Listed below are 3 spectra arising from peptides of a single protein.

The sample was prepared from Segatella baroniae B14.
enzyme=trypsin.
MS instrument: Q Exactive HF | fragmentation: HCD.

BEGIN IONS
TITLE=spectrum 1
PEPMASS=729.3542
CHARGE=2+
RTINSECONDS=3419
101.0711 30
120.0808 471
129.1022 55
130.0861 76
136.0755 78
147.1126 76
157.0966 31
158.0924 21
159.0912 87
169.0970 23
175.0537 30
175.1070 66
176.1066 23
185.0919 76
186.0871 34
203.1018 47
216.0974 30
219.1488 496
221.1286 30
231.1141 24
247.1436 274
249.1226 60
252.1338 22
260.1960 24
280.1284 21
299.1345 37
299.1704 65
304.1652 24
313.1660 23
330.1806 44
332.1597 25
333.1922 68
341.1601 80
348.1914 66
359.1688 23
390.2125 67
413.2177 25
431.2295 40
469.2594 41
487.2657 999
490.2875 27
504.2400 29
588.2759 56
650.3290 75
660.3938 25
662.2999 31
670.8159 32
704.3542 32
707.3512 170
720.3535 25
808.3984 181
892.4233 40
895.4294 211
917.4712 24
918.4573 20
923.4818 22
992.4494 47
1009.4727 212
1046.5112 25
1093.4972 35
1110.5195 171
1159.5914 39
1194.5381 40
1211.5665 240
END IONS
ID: VFTTNSTGYPGWK
Confidence in the match: very strong, 99%
Close rivals: none in contention
Peak annotations: Imm-F = 120.0808, y(1)-H2O = 129.1022, y(1)-NH3 = 130.0861, Imm-Y = 136.0755, y(1) = 147.1126, Imm-W = 159.0912, internal TT-CO = 175.1070, internal TT-H2O = 185.0919, internal TT = 203.1018, internal TN = 216.0974, a(2) = 219.1488, internal FT-CO = 221.1286, internal FT-H2O = 231.1141, b(2) = 247.1436, internal FT = 249.1226, b(3)-H2O = 330.1806, y(2) = 333.1922, internal PGW = 341.1601, b(3) = 348.1914, y(3) = 390.2125, b(4)-H2O = 431.2295, y(4) = 487.2657, y(5) = 650.3290, y(12)-H2O++ = 670.8159, y(6) = 707.3512, parent-H2O++ = 720.3535, y(8) = 895.4294, y(9)-NH3 = 992.4494, y(9) = 1009.4727, y(10)-NH3 = 1093.4972, y(10) = 1110.5195, y(11)-NH3 = 1194.5381, y(11) = 1211.5665
Probable co-eluting peptide: NALLENVTVDANGK, charge 2, m/z 729.38; its peaks: b(2) = 186.0871, b(3) = 299.1704, y(5) = 504.2400, y(7) = 704.3542, y(9) = 917.4712, y(10) = 1046.5112, y(11) = 1159.5914

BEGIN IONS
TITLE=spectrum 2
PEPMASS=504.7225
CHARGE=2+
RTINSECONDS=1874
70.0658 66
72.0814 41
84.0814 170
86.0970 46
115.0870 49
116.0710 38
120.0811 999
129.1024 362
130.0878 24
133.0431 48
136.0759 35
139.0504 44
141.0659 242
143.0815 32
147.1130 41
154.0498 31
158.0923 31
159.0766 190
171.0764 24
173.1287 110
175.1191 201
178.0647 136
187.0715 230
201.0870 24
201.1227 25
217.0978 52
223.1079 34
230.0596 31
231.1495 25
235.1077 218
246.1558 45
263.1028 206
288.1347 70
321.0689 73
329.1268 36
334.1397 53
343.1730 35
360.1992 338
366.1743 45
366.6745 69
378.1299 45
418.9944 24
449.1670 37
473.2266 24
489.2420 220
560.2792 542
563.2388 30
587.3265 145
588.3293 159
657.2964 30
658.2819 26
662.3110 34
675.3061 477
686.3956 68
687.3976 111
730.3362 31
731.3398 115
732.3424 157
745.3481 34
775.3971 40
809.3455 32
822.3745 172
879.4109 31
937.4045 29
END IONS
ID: ADFDAEGQR
Confidence in the match: very strong, 99%
Close rivals: none in contention
Peak annotations: Imm-F = 120.0811, y(1)-NH3 = 158.0923, a(2) = 159.0766, y(1) = 175.1191, b(2) = 187.0715, internal AE = 201.0870, internal DF-CO = 235.1077, internal DF = 263.1028, b(3) = 334.1397, y(3)-NH3 = 343.1730, y(3) = 360.1992, internal DFD = 378.1299, b(4) = 449.1670, y(4) = 489.2420, y(5) = 560.2792, y(6)-H2O = 657.2964, y(6)-NH3 = 658.2819, y(6) = 675.3061, y(7) = 822.3745, y(8) = 937.4045

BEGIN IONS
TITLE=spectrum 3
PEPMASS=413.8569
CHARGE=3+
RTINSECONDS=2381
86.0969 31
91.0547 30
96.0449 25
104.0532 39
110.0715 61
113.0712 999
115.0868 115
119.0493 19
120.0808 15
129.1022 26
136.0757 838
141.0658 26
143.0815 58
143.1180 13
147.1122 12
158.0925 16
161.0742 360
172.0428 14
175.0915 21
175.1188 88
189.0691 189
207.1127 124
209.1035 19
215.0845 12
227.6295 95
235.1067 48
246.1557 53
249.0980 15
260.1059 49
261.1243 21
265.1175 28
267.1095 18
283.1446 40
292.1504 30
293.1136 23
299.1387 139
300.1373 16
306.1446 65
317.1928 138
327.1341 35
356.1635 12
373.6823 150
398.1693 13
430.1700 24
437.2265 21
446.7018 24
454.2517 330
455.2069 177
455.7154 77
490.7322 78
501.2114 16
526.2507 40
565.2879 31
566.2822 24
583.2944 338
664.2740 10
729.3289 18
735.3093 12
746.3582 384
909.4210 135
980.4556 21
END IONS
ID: GMAAYYEHAAR
Confidence in the match: very strong, 99%
Close rivals: none in contention
Peak annotations: Imm-M = 104.0532, Imm-H = 110.0715, internal AA-CO = 115.0868, Imm-Y = 136.0757, internal AA = 143.0815, y(1)-NH3 = 158.0925, a(2) = 161.0742, y(1) = 175.1188, b(2) = 189.0691, internal AY-CO = 207.1127, internal HA = 209.1035, y(4)++ = 227.6295, internal AY = 235.1067, y(2) = 246.1557, internal EH-H2O = 249.0980, b(3) = 260.1059, internal YE-CO = 265.1175, internal EH = 267.1095, y(5)-H2O++ = 283.1446, y(5)++ = 292.1504, internal YE = 293.1136, internal YY-CO = 299.1387, internal AAY = 306.1446, y(3) = 317.1928, internal YY = 327.1341, y(6)++ = 373.6823, internal AYY = 398.1693, internal YEH = 430.1700, y(4)-NH3 = 437.2265, y(7)-NH3++ = 446.7018, y(4) = 454.2517, y(8)++ = 490.7322, internal YEHA = 501.2114, y(9)++ = 526.2507, y(5)-H2O = 565.2879, y(5) = 583.2944, y(6)-NH3 = 729.3289, y(6) = 746.3582, y(7) = 909.4210, y(8) = 980.4556

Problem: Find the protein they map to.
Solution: Hydroxylamine reductase (hcp, D8DUG0).

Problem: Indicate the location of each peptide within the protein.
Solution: ADFDAEGQR (125-133), GMAAYYEHAAR (157-167), VFTTNSTGYPGWK (327-339).

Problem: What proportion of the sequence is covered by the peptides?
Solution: The peptides cover 33 of the 551 residues, i.e. 6%.